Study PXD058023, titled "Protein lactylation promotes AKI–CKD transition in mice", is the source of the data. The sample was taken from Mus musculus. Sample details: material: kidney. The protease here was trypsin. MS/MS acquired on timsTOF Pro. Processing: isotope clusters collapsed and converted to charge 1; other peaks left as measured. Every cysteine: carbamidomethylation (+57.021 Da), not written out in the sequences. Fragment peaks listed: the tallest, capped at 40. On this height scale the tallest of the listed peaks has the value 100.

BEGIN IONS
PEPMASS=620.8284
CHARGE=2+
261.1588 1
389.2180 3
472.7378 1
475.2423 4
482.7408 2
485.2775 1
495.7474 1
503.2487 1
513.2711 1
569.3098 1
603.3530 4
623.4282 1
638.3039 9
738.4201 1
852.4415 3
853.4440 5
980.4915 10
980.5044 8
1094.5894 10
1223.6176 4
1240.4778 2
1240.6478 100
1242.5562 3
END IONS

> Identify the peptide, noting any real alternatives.
FLQK[+86.0368]YYHR
Match confidence: 90%

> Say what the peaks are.
b(2) = 261.1588; b(3) = 389.2180; y(3) = 475.2423; b(4) = 603.3530; y(4) = 638.3039; y(5) = 852.4415; y(6) = 980.4915; precursor = 1240.6478

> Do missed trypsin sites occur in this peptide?
No.

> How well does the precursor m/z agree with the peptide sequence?
Calculation gives m/z 620.8273, hence an error of +1.8 ppm.

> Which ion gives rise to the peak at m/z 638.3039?
The signal at m/z 638.3039 is annotated y(4): the last 4 residues (YYHR), charge 1+.